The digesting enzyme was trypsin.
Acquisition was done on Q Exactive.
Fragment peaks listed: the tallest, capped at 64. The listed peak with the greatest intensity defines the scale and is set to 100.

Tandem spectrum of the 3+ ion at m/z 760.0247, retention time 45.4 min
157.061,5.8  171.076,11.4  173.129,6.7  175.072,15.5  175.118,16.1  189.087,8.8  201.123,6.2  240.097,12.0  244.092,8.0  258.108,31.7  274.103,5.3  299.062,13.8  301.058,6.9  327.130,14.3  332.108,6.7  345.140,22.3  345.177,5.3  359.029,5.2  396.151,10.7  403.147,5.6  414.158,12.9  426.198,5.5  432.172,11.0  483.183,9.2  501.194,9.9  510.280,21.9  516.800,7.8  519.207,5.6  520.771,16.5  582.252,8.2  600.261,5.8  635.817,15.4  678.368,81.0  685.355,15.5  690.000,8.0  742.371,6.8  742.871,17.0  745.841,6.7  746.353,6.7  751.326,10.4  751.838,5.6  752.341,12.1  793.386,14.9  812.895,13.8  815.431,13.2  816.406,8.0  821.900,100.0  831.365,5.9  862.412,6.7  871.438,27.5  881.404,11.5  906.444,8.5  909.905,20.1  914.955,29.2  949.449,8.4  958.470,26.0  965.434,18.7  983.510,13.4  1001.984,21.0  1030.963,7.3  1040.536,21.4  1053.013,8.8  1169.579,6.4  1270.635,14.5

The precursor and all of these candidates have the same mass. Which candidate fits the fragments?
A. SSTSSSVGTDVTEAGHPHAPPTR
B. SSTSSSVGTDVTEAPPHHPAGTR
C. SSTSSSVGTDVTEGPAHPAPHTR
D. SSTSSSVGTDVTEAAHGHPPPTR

It is C, SSTSSSVGTDVTEGPAHPAPHTR.

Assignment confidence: very high, 99%
What each peak is: 157.06 [b2-H2O] | 171.08 [int. ST-H2O] | 173.13 [int. VT-CO] | 175.07 [b2] | 175.12 [y1] | 189.09 [int. ST] | 201.12 [int. VT] | 258.11 [b3-H2O] | 274.10 [int. GTD] | 345.14 [b4-H2O] | 345.18 [int. SVGT] | 432.17 [b5-H2O] | 510.28 [y4] | 519.21 [b6-H2O] | 520.77 [y10 2+] | 635.82 [y12 2+] | 678.37 [y6] | 685.36 [y13 2+] | 742.87 [y14 2+] | 793.39 [y15 2+] | 812.90 [y16-H2O 2+] | 815.43 [y7] | 821.90 [y16 2+] | 871.44 [y17 2+] | 906.44 [y18-NH3 2+] | 914.96 [y18 2+] | 949.45 [y19-H2O 2+] | 958.47 [y19 2+] | 983.51 [y9] | 1001.98 [y20 2+] | 1040.54 [y10] | 1169.58 [y11] | 1270.64 [y12]